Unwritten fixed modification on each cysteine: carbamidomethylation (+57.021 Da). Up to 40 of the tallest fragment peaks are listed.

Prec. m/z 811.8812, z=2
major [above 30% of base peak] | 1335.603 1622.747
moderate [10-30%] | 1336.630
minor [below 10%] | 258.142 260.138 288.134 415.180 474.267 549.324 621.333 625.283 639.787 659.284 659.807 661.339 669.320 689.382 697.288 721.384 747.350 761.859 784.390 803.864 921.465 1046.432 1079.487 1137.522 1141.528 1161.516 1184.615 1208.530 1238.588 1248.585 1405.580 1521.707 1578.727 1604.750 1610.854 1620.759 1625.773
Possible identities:
#1 TWPTSEHYFQAQK, high
Mods: none
Elemental formula: C75H103N19O22
Monoisotopic mass: 1621.7525 Da
Precursor mass error: -2.9 ppm
Precursor neutral mass: 1621.748 Da
Residues whose order the peaks leave open: S5-E6, Q10-K13
Ions assigned:
| m/z | ion |
|---|---|
| 258.142 | y2-NH3 |
| 260.138 | a2 |
| 288.134 | b2 |
| 474.267 | y4 |
| 621.333 | y5 |
| 659.807 | y11-NH3++ |
| 784.390 | y6 |
| 921.465 | y7 |
| 1137.522 | y9 |
| 1238.588 | y10 |
| 1521.707 | y12 |
| 1622.747 | precursor |

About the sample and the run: The peptides result from digestion with trypsin. The experiment used timsTOF Pro as its mass spectrometer.